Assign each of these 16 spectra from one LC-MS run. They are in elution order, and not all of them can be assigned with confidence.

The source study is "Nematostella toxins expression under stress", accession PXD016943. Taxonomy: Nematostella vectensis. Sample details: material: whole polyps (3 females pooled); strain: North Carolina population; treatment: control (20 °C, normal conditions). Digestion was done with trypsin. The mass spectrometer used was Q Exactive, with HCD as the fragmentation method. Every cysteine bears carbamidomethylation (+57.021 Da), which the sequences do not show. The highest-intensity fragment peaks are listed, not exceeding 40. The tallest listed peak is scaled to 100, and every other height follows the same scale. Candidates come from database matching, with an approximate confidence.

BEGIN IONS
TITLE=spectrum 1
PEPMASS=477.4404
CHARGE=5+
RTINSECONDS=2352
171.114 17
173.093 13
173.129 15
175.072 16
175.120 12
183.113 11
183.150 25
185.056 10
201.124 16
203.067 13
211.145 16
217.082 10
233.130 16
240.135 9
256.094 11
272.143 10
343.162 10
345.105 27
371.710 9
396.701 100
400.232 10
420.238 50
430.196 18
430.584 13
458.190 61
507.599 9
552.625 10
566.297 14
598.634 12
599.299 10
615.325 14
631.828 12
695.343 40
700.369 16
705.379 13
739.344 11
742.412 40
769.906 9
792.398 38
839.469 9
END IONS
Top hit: IGGDDIDSAEDQKAQEAHVQKK at M+1 (prob. 90%)
Molecular formula: C98H160N30O39
Monoisotopic mass: 2381.1459 Da
Matched intensity: 29%
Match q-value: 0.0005
Taxon: Nematostella vectensis
Neutral mass: 2382.166 Da (M+1 peak)
Ions assigned:
ion	m/z
b2	171.114
b4	343.162
int. GGDD	345.105
y7++	420.238
a5	430.196
b5	458.190
y15+++	566.297
y12++	705.379
y13++	769.906
y7	839.469

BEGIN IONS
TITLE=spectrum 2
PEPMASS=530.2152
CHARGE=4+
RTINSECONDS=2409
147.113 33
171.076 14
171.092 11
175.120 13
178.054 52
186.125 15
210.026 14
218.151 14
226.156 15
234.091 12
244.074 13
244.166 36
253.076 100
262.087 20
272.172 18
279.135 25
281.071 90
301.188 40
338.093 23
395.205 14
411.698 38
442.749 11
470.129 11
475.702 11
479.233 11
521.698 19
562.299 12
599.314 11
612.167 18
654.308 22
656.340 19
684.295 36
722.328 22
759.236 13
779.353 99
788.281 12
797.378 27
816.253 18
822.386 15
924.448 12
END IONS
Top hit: no reliable match
Neutral mass: 2116.832 Da

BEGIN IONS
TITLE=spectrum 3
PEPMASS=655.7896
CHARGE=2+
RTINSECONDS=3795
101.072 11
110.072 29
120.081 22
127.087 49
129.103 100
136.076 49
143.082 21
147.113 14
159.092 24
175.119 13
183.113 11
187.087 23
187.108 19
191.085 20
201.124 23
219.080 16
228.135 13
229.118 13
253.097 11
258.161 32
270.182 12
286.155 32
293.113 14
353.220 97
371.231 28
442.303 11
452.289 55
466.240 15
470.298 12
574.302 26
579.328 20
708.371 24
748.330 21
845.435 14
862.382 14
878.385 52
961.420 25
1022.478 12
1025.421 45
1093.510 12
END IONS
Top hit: VWM[Oxidation]GSCPSGWK (prob. 80%) or anything else (prob. 20%)
Neutral mass: 1309.565 Da
Ions assigned:
ion	m/z
y1-H2O	129.103
y1	147.113
Imm-W	159.092
a2	258.161
b2	286.155
y5	574.302
y8	878.385
y9-CH4SO	961.420
y9	1025.421

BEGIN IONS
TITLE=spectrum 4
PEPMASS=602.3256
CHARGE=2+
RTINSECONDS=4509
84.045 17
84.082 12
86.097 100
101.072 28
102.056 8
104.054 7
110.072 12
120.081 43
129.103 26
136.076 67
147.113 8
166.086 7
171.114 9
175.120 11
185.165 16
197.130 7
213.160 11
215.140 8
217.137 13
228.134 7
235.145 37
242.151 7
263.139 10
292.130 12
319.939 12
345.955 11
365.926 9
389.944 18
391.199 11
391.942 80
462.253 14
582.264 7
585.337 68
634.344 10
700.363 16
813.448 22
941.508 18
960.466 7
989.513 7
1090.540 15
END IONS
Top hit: IGGDNLESLTGK (prob. 65%) or anything else (prob. 35%)
Neutral mass: 1202.637 Da
Ions assigned:
ion	m/z
Imm-E-H2O	84.045
Imm-K-NH3	84.082
Imm-L/I	86.097
Imm-E	102.056
y1-H2O	129.103
y1	147.113
b2	171.114
b3	228.134
y6	634.344
y11	1090.540

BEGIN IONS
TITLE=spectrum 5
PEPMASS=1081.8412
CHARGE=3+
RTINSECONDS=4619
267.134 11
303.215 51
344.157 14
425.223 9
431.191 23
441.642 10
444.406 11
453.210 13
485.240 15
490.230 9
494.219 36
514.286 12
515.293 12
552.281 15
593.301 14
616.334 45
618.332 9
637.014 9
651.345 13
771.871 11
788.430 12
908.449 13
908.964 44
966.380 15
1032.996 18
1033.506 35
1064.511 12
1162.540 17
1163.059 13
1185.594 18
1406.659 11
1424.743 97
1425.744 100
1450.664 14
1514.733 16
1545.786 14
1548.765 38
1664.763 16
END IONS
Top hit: SQQSPTYQGSN[Deamidated]PPWAANQDPYHGALEDKR (prob. 70%) or SQQSPTYQGSNPPWAANQDPYHGALEDKR at M+1 (prob. 15%) or anything else (prob. 15%)
Taxon: Nematostella vectensis
Neutral mass: 3242.502 Da
Ions assigned, taking the likeliest candidate:
ion	m/z
y2	303.215
b3	344.157
b4	431.191
int. PTYQ	490.230
y10++	593.301
y13++	771.871
y7	788.430
y8-NH3	908.449
y18++	1032.996
y18++ M+1	1033.506
y21++	1162.540
y10	1185.594
y26++	1450.664

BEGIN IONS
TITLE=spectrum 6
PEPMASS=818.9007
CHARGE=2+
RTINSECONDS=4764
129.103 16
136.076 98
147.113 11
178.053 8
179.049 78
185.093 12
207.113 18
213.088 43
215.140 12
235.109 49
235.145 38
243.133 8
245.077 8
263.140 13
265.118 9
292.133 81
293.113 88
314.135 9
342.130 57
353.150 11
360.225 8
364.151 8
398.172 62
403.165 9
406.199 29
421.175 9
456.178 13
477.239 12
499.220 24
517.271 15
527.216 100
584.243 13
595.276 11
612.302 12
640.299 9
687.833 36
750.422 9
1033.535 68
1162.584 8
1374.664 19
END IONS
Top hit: YVPDEPGEYNINVK (prob. 90%)
Molecular formula: C74H109N17O25
Monoisotopic mass: 1635.7781 Da
Matched intensity: 35%
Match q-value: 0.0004
Taxon: Nematostella vectensis
Neutral mass: 1635.787 Da
Ions assigned:
ion	m/z
y1-H2O	129.103
Imm-Y	136.076
y1	147.113
a2	235.145
b2	263.140
int. PDE	342.130
y3	360.225
y9++	517.271
y12++	687.833
y6	750.422
y9	1033.535
y10	1162.584
y12	1374.664

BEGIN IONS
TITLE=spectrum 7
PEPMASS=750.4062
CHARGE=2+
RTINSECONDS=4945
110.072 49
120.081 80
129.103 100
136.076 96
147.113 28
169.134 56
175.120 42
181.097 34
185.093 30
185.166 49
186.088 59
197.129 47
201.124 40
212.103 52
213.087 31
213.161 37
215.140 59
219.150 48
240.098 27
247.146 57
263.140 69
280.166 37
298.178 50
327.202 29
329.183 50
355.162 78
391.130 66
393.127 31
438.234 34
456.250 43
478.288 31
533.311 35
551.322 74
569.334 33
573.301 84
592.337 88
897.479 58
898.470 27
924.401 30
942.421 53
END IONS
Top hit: GQLNSAIVMEKPNV (prob. 25%) or LTSRDLGPVEAWR (prob. 5%) or anything else (prob. 70%)
Neutral mass: 1498.798 Da
Ions assigned, taking the likeliest candidate:
ion	m/z
b2	186.088
y3	329.183
y8-H2O++	456.250

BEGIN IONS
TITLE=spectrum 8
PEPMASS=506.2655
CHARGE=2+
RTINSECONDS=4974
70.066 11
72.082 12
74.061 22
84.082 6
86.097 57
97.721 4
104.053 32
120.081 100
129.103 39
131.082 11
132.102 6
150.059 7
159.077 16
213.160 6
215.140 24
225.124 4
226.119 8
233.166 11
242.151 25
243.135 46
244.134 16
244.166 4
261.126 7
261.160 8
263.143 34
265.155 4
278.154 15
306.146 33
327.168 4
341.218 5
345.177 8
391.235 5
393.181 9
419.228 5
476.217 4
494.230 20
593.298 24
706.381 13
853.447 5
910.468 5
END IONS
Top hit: TGFLVTDKM (prob. 99%)
Molecular formula: C45H74N10O14S
Monoisotopic mass: 1010.5107 Da
Matched intensity: 65%
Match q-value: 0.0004
Neutral mass: 1010.516 Da
Ions assigned:
ion	m/z
Imm-V	72.082
a1	74.061
Imm-K-NH3	84.082
Imm-L/I	86.097
Imm-M	104.053
Imm-F	120.081
a2	131.082
y1	150.059
b2	159.077
int. LV	213.160
int. FL-CO	233.166
y2-NH3	261.126
int. FL	261.160
y2	278.154
b3	306.146
y6-NH3++	345.177
a4	391.235
y3	393.181
b4	419.228
y4-H2O	476.217
y4	494.230
y5	593.298
y6	706.381
y7	853.447
y8	910.468

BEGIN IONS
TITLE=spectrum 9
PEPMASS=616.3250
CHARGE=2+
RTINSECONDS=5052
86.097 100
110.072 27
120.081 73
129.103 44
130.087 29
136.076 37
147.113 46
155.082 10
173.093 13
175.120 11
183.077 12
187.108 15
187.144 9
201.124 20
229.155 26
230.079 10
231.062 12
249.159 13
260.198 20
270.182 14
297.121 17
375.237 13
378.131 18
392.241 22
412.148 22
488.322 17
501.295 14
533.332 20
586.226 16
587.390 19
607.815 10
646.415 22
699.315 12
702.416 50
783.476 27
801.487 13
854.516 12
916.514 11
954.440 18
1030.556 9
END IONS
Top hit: EANDVDVLSIR at M+1 (prob. 99%)
Molecular formula: C51H87N15O20
Monoisotopic mass: 1229.6252 Da
Matched intensity: 39%
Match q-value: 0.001
Neutral mass: 1230.635 Da (M+1 peak)
Ions assigned:
ion	m/z
Imm-L/I	86.097
a2	173.093
y1	175.120
b2-H2O	183.077
b3-H2O	297.121
y3	375.237
y7-H2O++	392.241
b4-H2O	412.148
y4	488.322
y5	587.390
y6	702.416
y7-H2O	783.476
y7	801.487
y8	916.514
y9	1030.556

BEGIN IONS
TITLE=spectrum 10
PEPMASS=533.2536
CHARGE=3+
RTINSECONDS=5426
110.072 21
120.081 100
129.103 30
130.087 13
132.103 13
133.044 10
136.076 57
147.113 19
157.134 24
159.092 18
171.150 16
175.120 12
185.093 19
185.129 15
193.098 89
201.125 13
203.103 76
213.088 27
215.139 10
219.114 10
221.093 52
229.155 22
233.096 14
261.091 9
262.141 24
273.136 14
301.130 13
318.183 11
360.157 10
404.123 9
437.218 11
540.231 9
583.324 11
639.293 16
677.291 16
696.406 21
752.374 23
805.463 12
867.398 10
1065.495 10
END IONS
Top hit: GYVPDFQLHYDDK at M+1 (prob. 99%)
Molecular formula: C74H101N17O23
Monoisotopic mass: 1595.7256 Da
Matched intensity: 59%
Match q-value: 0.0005
Taxon: Nematostella vectensis
Neutral mass: 1596.739 Da (M+1 peak)
Ions assigned:
ion	m/z
Imm-H	110.072
Imm-F	120.081
y1-H2O	129.103
y1-NH3	130.087
Imm-Y	136.076
y1	147.113
int. PD-CO	185.093
a2	193.098
int. PD	213.088
b2	221.093
y2	262.141
int. HY-CO	273.136
int. HY	301.130
int. PDF	360.157
y4	540.231
y10++	639.293
y5	677.291
y8	1065.495

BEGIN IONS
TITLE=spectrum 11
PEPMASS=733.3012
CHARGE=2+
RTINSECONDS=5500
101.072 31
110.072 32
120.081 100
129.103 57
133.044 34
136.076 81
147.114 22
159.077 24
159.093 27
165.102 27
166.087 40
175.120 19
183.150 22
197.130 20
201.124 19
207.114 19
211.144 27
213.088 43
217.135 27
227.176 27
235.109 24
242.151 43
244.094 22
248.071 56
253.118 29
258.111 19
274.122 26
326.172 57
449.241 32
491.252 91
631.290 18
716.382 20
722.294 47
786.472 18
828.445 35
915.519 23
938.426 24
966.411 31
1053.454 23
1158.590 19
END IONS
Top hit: FREECPFSCSF (prob. 99%)
Molecular formula: C64H88N16O20S2
Monoisotopic mass: 1464.5802 Da
Matched intensity: 26%
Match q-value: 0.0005
Taxon: Nematostella vectensis
Neutral mass: 1464.588 Da
Ions assigned:
ion	m/z
Imm-F	120.081
Imm-C(cam)	133.044
y1	166.087
y2-H2O	235.109
y2	253.118
b5	722.294
a7	938.426
b7	966.411
b8	1053.454

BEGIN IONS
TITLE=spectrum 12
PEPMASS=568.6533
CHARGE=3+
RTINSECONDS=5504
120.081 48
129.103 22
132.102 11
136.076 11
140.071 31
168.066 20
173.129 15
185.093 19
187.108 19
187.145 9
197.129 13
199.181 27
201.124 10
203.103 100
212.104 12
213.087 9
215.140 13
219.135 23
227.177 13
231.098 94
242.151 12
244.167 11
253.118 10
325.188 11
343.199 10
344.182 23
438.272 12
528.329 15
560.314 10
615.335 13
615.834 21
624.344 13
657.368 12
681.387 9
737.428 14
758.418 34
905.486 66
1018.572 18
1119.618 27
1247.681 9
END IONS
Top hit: TELIQTIFTEQRPK (prob. 99%)
Molecular formula: C76H126N20O24
Monoisotopic mass: 1702.9254 Da
Matched intensity: 77%
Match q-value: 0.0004
Taxon: Nematostella vectensis
Neutral mass: 1702.938 Da
Ions assigned:
ion	m/z
Imm-F	120.081
y1-H2O	129.103
int. TI-CO	187.145
int. TI-H2O	197.129
int. LI-CO	199.181
a2	203.103
b2-H2O	213.087
int. TI	215.140
int. LI	227.177
b2	231.098
int. IQ	242.151
y2	244.167
int. IQT-H2O	325.188
int. IQT	343.199
b3	344.182
y4	528.329
y9++	560.314
y10-H2O++	615.335
y10-NH3++	615.834
y10++	624.344
y5	657.368
y12++	737.428
y6	758.418
y7	905.486
y8	1018.572
y9	1119.618
y10	1247.681

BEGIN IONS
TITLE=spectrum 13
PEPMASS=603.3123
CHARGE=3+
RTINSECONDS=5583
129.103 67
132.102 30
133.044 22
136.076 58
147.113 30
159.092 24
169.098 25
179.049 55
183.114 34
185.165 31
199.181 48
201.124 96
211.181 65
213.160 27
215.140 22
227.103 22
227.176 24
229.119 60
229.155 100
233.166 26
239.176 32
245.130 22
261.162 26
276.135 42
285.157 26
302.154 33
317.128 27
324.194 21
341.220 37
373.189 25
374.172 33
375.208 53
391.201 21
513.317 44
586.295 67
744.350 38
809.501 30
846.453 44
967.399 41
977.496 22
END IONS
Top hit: EVLFFPAMKPEENQK at M+1 (prob. 80%) or anything else (prob. 20%)
Neutral mass: 1806.915 Da (M+1 peak)
Ions assigned:
ion	m/z
y1-H2O	129.103
y1	147.113
a2	201.124
b2	229.119
b3-H2O	324.194
y10++	586.295
y6	744.350

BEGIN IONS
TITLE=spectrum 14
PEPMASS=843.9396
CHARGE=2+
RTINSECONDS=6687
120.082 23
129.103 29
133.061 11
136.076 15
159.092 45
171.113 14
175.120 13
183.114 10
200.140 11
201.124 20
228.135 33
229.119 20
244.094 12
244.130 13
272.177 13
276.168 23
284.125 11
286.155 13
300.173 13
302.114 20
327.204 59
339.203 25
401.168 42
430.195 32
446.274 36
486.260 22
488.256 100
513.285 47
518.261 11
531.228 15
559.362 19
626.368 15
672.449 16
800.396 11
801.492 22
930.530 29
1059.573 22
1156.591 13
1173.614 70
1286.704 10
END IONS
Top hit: LGDDINEEELLGITR (prob. 99%)
Molecular formula: C71H119N19O28
Monoisotopic mass: 1685.8472 Da
Matched intensity: 34%
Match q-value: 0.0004
Taxon: Nematostella vectensis
Neutral mass: 1685.865 Da
Ions assigned:
ion	m/z
b2	171.113
y1	175.120
y2	276.168
b4	401.168
y4	446.274
y5	559.362
y6	672.449
y7	801.492
y8	930.530
y9	1059.573
y10-NH3	1156.591
y10	1173.614
y11	1286.704

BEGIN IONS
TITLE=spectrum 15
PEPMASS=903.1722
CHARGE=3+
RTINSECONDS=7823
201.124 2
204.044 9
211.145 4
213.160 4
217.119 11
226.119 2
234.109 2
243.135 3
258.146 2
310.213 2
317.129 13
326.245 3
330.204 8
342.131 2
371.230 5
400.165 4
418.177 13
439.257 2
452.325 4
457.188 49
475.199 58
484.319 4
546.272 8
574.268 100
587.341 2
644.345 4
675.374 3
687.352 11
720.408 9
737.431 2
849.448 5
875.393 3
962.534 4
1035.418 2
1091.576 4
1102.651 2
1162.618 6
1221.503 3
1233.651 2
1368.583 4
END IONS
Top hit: KPIIPEDPIVLEQAAELEPLSFTR at M+2 (prob. 90%)
Molecular formula: C124H201N29O38
Monoisotopic mass: 2704.4687 Da
Matched intensity: 9%
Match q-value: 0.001
Taxon: Nematostella vectensis
Neutral mass: 2706.495 Da (M+2 peak)
Ions assigned:
ion	m/z
b4	452.325
y6	720.408
y7	849.448
y8	962.534
y9	1091.576
b10	1102.651
y10	1162.618
y11	1233.651

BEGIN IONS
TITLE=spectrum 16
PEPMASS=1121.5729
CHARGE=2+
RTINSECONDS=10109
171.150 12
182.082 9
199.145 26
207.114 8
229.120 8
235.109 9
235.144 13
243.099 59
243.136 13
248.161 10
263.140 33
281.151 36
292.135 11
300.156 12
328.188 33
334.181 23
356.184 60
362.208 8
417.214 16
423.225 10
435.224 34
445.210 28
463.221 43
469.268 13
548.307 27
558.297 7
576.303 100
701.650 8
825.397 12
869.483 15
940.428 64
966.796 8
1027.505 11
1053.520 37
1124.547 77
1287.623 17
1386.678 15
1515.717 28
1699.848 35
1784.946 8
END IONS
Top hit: ELGYLPPVESSLDDLAYVVY (prob. 90%)
Molecular formula: C105H156N20O34
Monoisotopic mass: 2241.1093 Da
Matched intensity: 44%
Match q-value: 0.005
Taxon: Nematostella vectensis
Neutral mass: 2241.131 Da
Ions assigned:
ion	m/z
y1	182.082
b2	243.136
y2-H2O	263.140
y2	281.151
b3	300.156
y3-H2O	362.208
int. PPVE	423.225
a4	435.224
b4-H2O	445.210
b4	463.221
a5	548.307
b5-H2O	558.297
b5	576.303
b8	869.483
b14	1515.717
b16	1699.848